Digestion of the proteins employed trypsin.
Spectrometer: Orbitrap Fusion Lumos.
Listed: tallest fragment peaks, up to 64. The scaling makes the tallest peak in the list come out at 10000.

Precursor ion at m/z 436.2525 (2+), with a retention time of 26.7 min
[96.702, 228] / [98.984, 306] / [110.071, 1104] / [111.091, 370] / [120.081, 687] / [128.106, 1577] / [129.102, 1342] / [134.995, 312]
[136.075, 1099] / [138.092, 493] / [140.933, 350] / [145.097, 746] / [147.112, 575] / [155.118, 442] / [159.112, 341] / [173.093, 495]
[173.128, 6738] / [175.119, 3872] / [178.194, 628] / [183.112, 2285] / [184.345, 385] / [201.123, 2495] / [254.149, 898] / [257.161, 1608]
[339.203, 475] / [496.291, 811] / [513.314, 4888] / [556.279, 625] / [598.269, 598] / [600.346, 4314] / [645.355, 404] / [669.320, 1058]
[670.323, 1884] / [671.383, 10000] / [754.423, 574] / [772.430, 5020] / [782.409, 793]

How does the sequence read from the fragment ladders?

The 2+ precursor at m/z 436.2525 corresponds to a neutral mass of 870.490 Da.

y series | from C-terminus | start H2O + H+ (19.018):
y1 175.119: +156.101 = R
y? 513.314: +338.195 = an unassigned stretch
y? 600.346: +87.032 = S
y? 671.383: +71.037 = A
y? 772.430: +101.047 = T
From the last y ion to the whole peptide (MH+): 99.07 = V

These singly charged ions give only part of the sequence: VTAS[gap 338.195]R.

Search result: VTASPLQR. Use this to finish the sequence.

338.195: PLQ, 338.195 by calculation
The peptide's calculated mass is 870.492 Da.

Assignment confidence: 99%
Annotated peaks: 145.097 (internal TA-CO), 173.093 (internal TA), 173.128 (a2), 175.119 (y1), 183.112 (b2-H2O), 201.123 (b2), 254.149 (b3-H2O), 257.161 (y4^2), 339.203 (internal PLQ), 496.291 (y4-NH3), 513.314 (y4), 600.346 (y5), 671.383 (y6), 754.423 (y7-H2O), 772.430 (y7)